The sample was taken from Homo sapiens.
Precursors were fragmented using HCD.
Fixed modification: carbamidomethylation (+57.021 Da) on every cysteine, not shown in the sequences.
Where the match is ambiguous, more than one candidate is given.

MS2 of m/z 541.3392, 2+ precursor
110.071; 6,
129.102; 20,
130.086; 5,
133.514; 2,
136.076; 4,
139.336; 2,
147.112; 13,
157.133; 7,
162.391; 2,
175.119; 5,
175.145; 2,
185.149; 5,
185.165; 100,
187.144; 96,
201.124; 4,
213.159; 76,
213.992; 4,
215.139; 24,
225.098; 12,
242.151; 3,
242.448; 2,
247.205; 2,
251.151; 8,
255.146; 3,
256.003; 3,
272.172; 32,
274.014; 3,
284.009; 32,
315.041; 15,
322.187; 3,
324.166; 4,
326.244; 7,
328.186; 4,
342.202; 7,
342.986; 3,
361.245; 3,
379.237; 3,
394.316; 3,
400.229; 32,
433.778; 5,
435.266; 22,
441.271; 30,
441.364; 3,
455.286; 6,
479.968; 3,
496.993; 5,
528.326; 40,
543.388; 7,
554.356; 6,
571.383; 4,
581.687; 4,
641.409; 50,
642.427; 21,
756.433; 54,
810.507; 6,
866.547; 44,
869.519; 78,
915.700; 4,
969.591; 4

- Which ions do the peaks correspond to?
  y1: 175.119
y2: 272.172
y3: 400.229
y4: 528.326
y5: 641.409
y6: 756.433
y7: 869.519
y7 2+: 435.266
b2: 213.159
b3: 326.244
b4: 441.271
b5: 554.356
b7: 810.507
y2-NH3: 255.146
a2: 185.165
int. VLD: 328.186
int. LDL: 342.202

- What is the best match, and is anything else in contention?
  LVLDLKQPR
Confidence: secure
Also possible: nothing close